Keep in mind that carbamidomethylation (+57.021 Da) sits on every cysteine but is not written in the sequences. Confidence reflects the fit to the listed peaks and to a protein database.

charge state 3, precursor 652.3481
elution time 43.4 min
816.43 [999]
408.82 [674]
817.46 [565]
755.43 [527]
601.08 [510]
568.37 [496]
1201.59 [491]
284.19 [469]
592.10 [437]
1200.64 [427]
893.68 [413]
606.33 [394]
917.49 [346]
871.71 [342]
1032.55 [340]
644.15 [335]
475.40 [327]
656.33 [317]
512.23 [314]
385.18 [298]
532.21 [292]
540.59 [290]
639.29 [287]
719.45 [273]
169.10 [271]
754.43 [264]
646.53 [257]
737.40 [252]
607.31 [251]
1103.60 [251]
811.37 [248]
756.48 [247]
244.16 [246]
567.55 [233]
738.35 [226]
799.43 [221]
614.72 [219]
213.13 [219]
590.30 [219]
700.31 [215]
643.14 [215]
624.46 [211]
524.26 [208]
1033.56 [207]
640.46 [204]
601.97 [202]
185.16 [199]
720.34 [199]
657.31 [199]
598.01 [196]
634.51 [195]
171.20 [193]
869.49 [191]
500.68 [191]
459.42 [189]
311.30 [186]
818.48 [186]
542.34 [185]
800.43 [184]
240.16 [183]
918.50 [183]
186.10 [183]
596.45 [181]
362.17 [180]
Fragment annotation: 816.43 -> y7, 408.82 -> y7²⁺, 817.46 -> y7 13C, 755.43 -> b7, 601.08 -> y11²⁺, 1200.64 -> y11, 606.33 -> y5, 917.49 -> y8, 1032.55 -> y9, 475.40 -> y4, 656.33 -> b6, 639.29 -> b6-NH3, 719.45 -> y6, 646.53 -> p-H2O³⁺, 737.40 -> b7-H2O, 1103.60 -> y10, 756.48 -> b7 13C, 799.43 -> y7-NH3, 524.26 -> b5-H2O, 1033.56 -> y9 13C, 459.42 -> y8²⁺, 542.34 -> b5, 240.16 -> b2-H2O, 918.50 -> y8 13C, 362.17 -> y3
Peptide matches:
1) EKANVNVPADTPLMLQSK (prob. 0.99)
Modifications: none | Theoretical neutral mass: 1954.0194 Da | Precursor mass error: +1.6 ppm | Share of listed intensity explained: 46% | Cleavages seen: 11 of 17 | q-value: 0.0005 | Precursor neutral mass: 1954.022 Da | Residues the ladder does not order: E1-V5, Q16-K18

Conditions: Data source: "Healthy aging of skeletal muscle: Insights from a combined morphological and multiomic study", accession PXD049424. The sample was prepared from Homo sapiens. Label-free proteomic profiling of healthy human skeletal muscle biopsies from two groups, to describe molecular differences in muscle under physiological conditions. The proteomes of the two groups were compared as part of a combined morphological, transcriptomic and proteomic study. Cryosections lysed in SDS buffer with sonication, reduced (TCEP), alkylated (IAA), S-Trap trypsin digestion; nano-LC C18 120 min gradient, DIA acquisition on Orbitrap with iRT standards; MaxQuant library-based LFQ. Conditions of this sample: material: skeletal muscle biopsy; clinical group: healthy (no neuromuscular disorder); extract: whole tissue protein lysate, tryptic digest. The digestion used trypsin. Recorded with HCD fragmentation (instrument: Orbitrap Fusion Lumos). Fragment m/z values are accurate only to about 0.5.